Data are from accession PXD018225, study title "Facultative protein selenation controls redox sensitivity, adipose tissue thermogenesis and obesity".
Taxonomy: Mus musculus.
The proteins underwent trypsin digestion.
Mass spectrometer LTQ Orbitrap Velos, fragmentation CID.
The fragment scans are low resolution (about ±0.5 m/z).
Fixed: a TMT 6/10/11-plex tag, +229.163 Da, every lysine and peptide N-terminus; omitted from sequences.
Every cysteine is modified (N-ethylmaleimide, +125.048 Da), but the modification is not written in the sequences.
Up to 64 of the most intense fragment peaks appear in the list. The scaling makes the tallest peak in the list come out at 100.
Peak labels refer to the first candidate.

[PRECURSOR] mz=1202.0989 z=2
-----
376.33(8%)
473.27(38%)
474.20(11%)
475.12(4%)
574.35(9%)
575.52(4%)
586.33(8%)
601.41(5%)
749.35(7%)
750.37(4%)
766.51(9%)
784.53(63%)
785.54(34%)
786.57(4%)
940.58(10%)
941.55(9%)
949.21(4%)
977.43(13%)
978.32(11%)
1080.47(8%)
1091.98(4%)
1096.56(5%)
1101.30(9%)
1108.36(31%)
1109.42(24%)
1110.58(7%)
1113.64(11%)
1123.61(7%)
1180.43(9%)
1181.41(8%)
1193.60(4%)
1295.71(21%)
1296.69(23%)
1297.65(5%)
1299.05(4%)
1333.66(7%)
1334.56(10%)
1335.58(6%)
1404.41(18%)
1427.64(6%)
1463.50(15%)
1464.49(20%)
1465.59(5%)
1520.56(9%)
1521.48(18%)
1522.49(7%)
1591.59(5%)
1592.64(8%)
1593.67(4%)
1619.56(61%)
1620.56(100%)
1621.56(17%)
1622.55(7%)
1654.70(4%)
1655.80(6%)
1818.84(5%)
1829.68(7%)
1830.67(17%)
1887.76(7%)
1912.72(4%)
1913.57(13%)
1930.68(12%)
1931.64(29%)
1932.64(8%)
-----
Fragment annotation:
y1 +K	376.33
y2 +P	473.27
y3 +T	574.35
y5 +PL	784.53
y7 +GV	940.58
y10 +PEE	1295.71
y12 +CM	1654.70
b2 +CQ	586.33
b3 +Y	749.35
b4 +C	977.43
b5 +M	1108.36
b7 +PE	1334.56
b8 +E	1463.50
b9 +G	1520.56
b10 +V	1619.56
b12 +PL	1829.68
b13 +T	1930.68
y5-H2O	766.51
b13-H2O	1912.72
a5	1080.47
a10	1591.59
y2 M+1	474.20
y3 M+1	575.52
b3 M+1	750.37
y5 M+1	785.54
b5 M+1	1109.42
b7 M+1	1335.58
Interpretation: CQYCMPEEGVPLTPK
ID confidence: 99%
Other candidates: n/a
Modifications: only the fixed ones
Formula: C101[13C]8H169N21[15N]2O31S3
Monoisotopic mass: 2402.1726 Da
Mass error: +4.4 ppm
Explained intensity: 50%
Bonds covered: 11 of 14
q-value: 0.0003
Species: Mus musculus
Precursor neutral mass: 2402.183 Da
Order taken from the database: C1-Q2, P6-E7, P11-L12